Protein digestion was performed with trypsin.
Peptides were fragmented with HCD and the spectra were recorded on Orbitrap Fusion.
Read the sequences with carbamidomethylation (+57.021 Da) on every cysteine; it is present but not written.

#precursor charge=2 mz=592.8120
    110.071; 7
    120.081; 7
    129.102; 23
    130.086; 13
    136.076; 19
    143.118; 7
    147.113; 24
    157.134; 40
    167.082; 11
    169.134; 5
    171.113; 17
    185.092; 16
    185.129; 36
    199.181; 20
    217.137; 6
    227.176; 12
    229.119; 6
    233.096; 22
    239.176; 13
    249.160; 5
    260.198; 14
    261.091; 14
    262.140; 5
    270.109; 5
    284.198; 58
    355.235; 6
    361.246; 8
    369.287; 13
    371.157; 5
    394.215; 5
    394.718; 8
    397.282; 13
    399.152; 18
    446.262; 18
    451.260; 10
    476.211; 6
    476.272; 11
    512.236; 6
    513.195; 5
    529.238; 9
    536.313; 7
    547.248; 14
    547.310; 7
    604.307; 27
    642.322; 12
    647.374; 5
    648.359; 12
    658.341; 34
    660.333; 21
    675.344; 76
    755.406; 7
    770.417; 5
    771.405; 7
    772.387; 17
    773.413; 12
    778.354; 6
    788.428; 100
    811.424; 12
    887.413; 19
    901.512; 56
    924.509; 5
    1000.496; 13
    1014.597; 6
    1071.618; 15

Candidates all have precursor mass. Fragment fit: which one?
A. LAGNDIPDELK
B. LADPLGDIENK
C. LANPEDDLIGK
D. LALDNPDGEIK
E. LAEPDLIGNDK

D, i.e. LALDNPDGEIK. Matched b and y ions: 4 for A, 6 for B, 3 for C, 8 for D and 4 for E.

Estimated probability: 0.99
Explained peaks: 147.113 = y1, 260.198 = y2, 446.262 = y4, 658.341 = y6, 772.387 = y7, 887.413 = y8, 1000.496 = y9, 185.129 = b2, 129.102 = y1-H2O, 130.086 = y1-NH3, 157.134 = a2, 270.109 = PDG internal, 399.152 = PDGE internal, 512.236 = PDGEI internal
Likely co-fragmented peptide: IGIILAGREDK, charge 2, m/z 592.85; its peaks: 171.113 = b2, 262.140 = y2, 284.198 = b3, 397.282 = b4, 604.307 = y5, 675.344 = y6, 788.428 = y7, 901.512 = y8, 1014.597 = y9, 1071.618 = y10